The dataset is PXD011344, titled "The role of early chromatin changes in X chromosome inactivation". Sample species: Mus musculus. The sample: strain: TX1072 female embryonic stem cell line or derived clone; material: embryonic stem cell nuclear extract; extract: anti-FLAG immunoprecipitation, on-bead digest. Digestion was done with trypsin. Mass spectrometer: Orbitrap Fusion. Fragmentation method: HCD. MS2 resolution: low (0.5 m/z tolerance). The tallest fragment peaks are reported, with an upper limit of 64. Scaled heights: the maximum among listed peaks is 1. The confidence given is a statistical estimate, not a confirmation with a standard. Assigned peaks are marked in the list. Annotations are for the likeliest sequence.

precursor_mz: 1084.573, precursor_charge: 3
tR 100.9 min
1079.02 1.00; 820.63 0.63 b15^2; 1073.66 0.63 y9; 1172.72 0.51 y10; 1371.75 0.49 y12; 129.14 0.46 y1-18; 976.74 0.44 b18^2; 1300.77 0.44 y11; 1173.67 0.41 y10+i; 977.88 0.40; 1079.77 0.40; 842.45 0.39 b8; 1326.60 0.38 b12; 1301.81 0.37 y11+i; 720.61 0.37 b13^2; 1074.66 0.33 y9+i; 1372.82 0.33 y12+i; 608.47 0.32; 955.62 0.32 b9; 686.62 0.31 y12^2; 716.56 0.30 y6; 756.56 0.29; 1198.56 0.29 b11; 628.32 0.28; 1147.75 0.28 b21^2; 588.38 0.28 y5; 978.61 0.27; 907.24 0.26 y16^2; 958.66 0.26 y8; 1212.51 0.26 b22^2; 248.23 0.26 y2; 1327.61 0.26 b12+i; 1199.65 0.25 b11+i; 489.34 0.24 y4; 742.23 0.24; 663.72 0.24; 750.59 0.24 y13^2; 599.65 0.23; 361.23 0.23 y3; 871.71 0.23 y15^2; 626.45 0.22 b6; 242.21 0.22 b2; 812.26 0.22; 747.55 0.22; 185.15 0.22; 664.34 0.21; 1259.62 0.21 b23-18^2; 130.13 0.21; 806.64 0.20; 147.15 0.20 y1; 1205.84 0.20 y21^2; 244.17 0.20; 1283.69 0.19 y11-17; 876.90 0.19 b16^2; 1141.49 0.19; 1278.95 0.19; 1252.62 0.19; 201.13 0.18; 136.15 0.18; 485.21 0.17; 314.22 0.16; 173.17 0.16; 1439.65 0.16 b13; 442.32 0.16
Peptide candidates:
#1 KLD(-h2o)GETTDLQDQIAELQAQVDELKVQLTK (long shot)
#2 KLDGET(-h2o)TDLQDQIAELQAQVDELKVQLTK (long shot)
#3 KLDGE(-h2o)TTDLQDQIAELQAQVDELKVQLTK (long shot)
#4 KLDGETTD(-h2o)LQDQIAELQAQVDELKVQLTK (long shot)
These differ only in where the modification sits.
Precursor neutral mass: 3250.697 Da